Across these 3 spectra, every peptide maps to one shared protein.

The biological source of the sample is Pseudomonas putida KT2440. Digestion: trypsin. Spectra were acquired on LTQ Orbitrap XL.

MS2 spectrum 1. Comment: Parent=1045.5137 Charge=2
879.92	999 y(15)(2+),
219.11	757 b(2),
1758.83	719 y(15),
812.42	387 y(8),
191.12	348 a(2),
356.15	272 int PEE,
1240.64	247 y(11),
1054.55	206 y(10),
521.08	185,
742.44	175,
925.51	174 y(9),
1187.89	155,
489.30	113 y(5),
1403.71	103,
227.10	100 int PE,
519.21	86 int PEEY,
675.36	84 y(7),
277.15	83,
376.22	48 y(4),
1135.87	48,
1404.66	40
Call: AFIPEEYWEIHADLGTAK (prob. 99%)

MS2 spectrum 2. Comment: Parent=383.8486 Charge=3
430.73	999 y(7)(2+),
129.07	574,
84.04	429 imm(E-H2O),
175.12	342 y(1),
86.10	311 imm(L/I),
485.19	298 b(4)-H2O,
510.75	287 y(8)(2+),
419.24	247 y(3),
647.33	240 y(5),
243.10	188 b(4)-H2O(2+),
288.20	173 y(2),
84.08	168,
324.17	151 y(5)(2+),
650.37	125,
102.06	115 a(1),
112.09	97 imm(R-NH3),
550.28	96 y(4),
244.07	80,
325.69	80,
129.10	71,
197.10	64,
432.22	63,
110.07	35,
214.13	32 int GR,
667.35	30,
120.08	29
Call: EC(+57.02)GRPMMIR (prob. 99%)

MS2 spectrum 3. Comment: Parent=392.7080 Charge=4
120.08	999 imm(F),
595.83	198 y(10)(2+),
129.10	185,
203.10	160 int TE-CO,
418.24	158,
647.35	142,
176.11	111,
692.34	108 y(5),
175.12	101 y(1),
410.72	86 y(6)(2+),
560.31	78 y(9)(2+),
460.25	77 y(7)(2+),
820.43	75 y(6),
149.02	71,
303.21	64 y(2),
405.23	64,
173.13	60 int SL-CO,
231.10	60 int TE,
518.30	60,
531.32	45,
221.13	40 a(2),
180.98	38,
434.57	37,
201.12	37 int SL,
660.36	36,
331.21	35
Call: FTEASLVKEMEKR (prob. 99%)
Probably mixed in: RFTIELSGVR, charge 3, m/z 393.23; its peaks: 331.21 y(3), 418.24 y(4), 518.30 b(4), 531.32 y(5), 647.35 b(5), 660.36 y(6)

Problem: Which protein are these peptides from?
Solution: DNA topoisomerase 1 (topA, Q88KZ9).

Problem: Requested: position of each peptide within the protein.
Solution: AFIPEEYWEIHADLGTAK (219-236), FTEASLVKEMEKR (483-495), ECGRPMMIR (605-613).

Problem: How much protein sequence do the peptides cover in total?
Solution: Covered: 40 of 869 residues = 5%.